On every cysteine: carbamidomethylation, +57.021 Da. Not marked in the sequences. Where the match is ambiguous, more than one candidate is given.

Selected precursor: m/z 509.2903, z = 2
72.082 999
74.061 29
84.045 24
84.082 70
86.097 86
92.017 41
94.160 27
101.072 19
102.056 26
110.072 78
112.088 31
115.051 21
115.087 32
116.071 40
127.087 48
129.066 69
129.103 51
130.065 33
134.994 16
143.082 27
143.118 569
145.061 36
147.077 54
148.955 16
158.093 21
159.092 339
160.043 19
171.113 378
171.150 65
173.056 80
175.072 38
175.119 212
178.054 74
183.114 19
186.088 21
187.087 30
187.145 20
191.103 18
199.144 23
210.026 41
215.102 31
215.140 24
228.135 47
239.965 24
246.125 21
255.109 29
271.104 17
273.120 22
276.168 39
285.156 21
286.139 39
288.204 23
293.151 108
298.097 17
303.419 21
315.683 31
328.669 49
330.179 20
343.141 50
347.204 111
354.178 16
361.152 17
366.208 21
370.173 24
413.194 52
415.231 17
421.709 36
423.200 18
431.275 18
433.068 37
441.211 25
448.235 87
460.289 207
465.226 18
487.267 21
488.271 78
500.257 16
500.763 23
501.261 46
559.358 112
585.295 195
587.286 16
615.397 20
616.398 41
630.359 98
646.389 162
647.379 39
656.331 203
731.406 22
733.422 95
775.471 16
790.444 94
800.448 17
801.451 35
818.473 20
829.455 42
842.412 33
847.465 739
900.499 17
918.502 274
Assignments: 175.119 -> y1, 276.168 -> y2, 347.204 -> y3, 460.289 -> y4, 559.358 -> y5, 646.389 -> y6, 733.422 -> y7, 790.444 -> y8, 847.465 -> y9, 918.502 -> y10, 171.113 -> b2, 228.135 -> b3, 285.156 -> b4, 158.093 -> y1-NH3, 330.179 -> y3-NH3, 829.455 -> y9-H2O, 415.231 -> y9-H2O^2, 900.499 -> y10-H2O, 354.178 -> b5-H2O, 441.211 -> b6-H2O, 143.118 -> a2, 101.072 -> internal-AG-CO, 115.051 -> internal-GG, 129.066 -> internal-AG, 145.061 -> internal-GS, 147.077 -> internal-SS-CO, 175.072 -> internal-SS, 186.088 -> internal-AGG, 273.120 -> internal-AGGS, 72.082 -> immonium V, 74.061 -> immonium T, 86.097 -> immonium L/I, 112.088 -> immonium R-NH3
Shortlist:
#1 VAGGSSVIATR [99%]
Monoisotopic mass: 1016.5615 Da | Precursor error: +4.5 ppm | Bonds covered: 10 of 10 | Protein match: DUF5666 domain-containing protein (NITINOP_2610, A0A0S4KWN8) | Location: 401-411

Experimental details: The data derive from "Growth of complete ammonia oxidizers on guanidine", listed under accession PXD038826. Species of origin: Candidatus Nitrospira inopinata. The digesting enzyme was trypsin. Instrument: Q Exactive HF; fragmentation: HCD.